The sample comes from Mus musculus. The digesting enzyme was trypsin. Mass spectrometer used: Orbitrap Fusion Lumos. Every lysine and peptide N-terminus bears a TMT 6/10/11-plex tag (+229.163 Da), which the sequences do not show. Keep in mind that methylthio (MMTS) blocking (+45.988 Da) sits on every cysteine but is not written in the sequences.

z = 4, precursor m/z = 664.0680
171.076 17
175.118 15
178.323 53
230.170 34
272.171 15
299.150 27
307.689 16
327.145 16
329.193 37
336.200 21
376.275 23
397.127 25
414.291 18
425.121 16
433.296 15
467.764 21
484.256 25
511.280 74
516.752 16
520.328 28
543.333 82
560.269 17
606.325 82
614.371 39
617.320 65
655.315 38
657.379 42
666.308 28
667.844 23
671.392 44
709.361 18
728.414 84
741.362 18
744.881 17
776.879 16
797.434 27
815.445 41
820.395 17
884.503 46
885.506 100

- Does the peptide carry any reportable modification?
  Yes, the peptide bears oxidation on M11 and phosphorylation on T18.

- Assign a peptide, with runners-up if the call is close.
  * ALEAGGSTSAM[Oxidation]TPDSPPT[Phospho]PTQRR: high, 98%

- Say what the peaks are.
  - 175.118: y1
- 657.379: y5
- 329.193: y5 2+
- 516.752: y8 2+
- 560.269: y9 2+
- 666.308: y11 2+
- 414.291: b2
- 543.333: b3
- 614.371: b4
- 671.392: b5
- 728.414: b6
- 815.445: b7
- 467.764: y8-H3PO4 2+
- 511.280: y9-H3PO4 2+
- 617.320: y11-H3PO4 2+
- 667.844: y12-H3PO4 2+
- 741.362: y13-H3PO4 2+
- 776.879: y14-H3PO4 2+
- 797.434: b7-H2O
- 230.170: intact tag

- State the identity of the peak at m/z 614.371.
  m/z: 614.371 | Ion: b4 | Description: the first 4 residues (ALEA), charge 1+

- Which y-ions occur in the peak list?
  y1, y5, y8, y9 and y11.

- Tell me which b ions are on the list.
  b2, b3, b4, b5, b6 and b7.

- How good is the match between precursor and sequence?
  +0.4 ppm, based on a calculated m/z of 664.0677.